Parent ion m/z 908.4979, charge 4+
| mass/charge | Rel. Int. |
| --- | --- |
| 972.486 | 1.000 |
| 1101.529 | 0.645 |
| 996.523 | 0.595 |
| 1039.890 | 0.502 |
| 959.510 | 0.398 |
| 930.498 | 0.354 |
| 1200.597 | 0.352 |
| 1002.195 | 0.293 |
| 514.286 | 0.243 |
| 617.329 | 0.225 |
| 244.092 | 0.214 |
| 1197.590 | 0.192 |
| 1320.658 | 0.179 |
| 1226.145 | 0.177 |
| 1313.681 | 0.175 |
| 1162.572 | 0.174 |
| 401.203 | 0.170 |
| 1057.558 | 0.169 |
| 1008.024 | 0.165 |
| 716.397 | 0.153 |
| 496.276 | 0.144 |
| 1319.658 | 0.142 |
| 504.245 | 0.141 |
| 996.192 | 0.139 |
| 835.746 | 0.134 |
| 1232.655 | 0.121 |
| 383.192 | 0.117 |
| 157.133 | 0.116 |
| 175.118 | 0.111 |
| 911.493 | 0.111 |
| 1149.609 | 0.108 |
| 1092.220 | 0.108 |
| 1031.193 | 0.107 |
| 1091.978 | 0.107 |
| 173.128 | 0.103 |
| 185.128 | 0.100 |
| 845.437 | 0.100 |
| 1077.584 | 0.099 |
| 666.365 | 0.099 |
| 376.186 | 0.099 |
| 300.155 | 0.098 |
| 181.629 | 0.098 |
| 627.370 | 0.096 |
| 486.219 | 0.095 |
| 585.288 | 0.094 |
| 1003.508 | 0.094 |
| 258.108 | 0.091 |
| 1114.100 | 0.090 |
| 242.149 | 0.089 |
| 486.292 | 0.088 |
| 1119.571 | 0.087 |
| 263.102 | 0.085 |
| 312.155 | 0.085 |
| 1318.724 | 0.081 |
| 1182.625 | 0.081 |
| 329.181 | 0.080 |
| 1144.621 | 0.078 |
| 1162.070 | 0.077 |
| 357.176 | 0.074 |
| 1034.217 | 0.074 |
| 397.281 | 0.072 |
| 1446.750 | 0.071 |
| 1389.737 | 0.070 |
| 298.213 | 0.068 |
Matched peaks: 175.12 y1 +R, 1008.02 y19(2+), 1057.56 y20(2+) +V, 1114.10 y21(2+) +L, 1182.63 y22(2+) +H, 1226.15 y23(2+) +S, 911.49 y26(3+) +PAL, 930.50 y27(3+) +G, 959.51 y28(3+) +S, 1002.20 y29(3+) +Q, 1039.89 y30(3+) +I, 1077.58 y31(3+) +L, 1149.61 y33(3+) +DT, 185.13 b2 +AL, 300.16 b3 +D, 401.20 b4 +T, 514.29 b5 +L, 627.37 b6 +I, 383.19 b4-18, 496.28 b5-18, 157.13 a2, 486.29 a5, 242.15 internal IQ, 329.18 internal IQS
Ranked matches:
- ALDTLIQSGPALSHLVSQTAAQVGRPQAPIGSYQR, 90%
Mods: none
Molecular formula: C158H260N48O50
Theoretical neutral mass: 3629.9278 Da
Backbone bonds with an ion: 14 of 34
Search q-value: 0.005
Order taken from the database: A1-L2, P10-L12, S17-Q34

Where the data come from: The biological source of the sample is Cricetulus griseus. Digestion: trypsin. Instrument and fragmentation method: Orbitrap Eclipse, HCD.